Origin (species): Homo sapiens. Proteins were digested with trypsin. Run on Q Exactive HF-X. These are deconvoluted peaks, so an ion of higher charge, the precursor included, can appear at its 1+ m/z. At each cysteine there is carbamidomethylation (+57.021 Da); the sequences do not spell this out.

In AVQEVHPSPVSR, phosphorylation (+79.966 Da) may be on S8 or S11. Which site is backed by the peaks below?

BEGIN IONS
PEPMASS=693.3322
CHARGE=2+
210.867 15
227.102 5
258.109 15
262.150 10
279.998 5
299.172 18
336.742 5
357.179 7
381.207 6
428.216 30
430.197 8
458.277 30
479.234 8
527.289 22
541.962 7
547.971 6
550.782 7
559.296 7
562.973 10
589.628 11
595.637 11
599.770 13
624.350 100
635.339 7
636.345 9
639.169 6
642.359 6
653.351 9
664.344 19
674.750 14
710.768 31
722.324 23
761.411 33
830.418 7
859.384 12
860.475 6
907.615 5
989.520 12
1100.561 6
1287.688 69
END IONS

S8 is the site: AVQEVHPS[Phospho]PVSR. Agreement with y2 at 262.150 and y4 at 458.277 is found for S8 but not for S11.

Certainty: firm, 99%
Marked peaks: int QE = 258.109 | y2 = 262.150 | b3 = 299.172 | int VQE = 357.179 | b7++ = 381.207 | b4 = 428.216 | y7++ = 430.197 | y4 = 458.277 | b5 = 527.289 | y10-H3PO4++ = 559.296 | y10-NH3++ = 599.770 | y6-H3PO4 = 624.350 | a6 = 636.345 | b6 = 664.344 | y6 = 722.324 | y7-H3PO4 = 761.411 | b8-H3PO4 = 830.418 | y7 = 859.384 | y8-H3PO4 = 860.475 | y9-H3PO4 = 989.520